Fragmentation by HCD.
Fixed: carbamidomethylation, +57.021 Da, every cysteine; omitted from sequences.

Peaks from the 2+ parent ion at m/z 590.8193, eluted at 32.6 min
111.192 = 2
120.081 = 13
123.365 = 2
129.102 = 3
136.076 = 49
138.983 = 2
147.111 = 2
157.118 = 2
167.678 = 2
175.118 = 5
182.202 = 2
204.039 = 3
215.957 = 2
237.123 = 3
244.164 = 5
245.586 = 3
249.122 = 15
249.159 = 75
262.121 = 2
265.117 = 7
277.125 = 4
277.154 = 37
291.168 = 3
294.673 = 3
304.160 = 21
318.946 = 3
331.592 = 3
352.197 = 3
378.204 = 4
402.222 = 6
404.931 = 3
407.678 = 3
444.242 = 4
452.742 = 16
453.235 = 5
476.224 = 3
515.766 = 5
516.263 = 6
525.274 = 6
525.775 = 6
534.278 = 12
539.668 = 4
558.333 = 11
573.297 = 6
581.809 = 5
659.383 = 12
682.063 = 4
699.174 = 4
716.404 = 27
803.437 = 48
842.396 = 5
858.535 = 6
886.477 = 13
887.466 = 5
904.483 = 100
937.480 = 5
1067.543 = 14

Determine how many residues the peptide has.
It has 11 residues.

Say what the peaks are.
{"y1-H2O": 129.102, "immonium Y": 136.076, "y1": 147.111, "int. YT-CO": 237.123, "y2": 244.164, "a2": 249.159, "int. YT": 265.117, "b2": 277.154, "b3": 378.204, "y8++": 402.222, "y9++": 452.742, "y10-H2O++": 525.274, "y10-H2O++ iso1": 525.775, "y10++": 534.278, "y5": 558.333, "p-H2O++": 581.809, "y6": 659.383, "y7": 716.404, "y8": 803.437, "y9-H2O": 886.477, "y9-NH3": 887.466, "y9": 904.483, "b9": 937.480, "y10": 1067.543}

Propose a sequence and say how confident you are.
IYTSGTTGRPK
Reliability: very high, 99%

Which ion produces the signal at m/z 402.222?
The ion at m/z 402.222 is y8++, corresponding to the last 8 residues (SGTTGRPK), charge 2+.

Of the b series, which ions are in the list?
b2, b3 and b9.

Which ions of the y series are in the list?
y1, y2, y5, y6, y7, y8, y9 and y10.

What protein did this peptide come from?
Malonate--CoA ligase ACSF3, mitochondrial (ACSF3, Q4G176), residues 200 to 210.